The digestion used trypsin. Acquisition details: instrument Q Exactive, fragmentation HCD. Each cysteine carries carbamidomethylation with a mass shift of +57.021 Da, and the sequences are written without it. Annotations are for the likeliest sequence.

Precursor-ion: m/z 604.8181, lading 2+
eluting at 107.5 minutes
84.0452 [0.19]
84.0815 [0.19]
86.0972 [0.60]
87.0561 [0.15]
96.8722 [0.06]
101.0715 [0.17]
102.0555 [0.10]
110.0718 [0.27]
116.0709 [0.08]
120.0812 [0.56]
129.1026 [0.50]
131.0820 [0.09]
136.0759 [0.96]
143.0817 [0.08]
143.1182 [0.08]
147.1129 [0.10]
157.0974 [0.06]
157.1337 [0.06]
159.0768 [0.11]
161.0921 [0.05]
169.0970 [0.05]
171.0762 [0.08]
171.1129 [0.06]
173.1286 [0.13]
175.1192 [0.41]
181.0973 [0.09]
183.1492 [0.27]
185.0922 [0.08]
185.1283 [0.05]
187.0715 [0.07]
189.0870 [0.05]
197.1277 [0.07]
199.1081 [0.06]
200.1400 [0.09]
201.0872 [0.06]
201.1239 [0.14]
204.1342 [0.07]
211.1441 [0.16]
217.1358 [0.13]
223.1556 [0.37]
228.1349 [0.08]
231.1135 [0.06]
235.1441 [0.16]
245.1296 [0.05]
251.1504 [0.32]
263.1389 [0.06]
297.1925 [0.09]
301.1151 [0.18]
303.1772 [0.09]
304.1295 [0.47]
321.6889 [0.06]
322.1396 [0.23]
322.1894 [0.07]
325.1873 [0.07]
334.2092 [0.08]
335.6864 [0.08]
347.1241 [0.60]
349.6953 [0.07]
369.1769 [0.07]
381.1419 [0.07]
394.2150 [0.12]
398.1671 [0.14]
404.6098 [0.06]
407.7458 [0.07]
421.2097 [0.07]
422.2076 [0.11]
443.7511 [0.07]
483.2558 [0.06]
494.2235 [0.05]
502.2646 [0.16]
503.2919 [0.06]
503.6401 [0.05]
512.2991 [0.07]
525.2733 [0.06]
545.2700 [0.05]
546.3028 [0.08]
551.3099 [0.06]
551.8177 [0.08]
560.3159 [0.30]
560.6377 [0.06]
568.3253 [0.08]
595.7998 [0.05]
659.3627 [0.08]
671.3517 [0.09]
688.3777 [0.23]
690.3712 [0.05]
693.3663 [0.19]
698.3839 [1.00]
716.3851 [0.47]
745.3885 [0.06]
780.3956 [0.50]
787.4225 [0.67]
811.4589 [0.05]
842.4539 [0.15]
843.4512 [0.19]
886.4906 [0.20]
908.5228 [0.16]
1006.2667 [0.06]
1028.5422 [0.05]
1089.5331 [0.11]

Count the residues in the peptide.
11 residues.

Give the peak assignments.
175.1192 y1; 502.2646 y4; 698.3839 y6; 349.6953 y6^2+; 908.5228 y8; 187.0715 b2; 301.1151 b3; 398.1671 b4; 381.1419 b4-17; 494.2235 b5-17; 159.0768 a2; 84.0452 immonium E-18; 86.0972 immonium L/I; 87.0561 immonium N; 102.0555 immonium E

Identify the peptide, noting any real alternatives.
ADNPLPVPTER
Certainty: 0.98
Could also be: none in contention

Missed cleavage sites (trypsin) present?
It has none.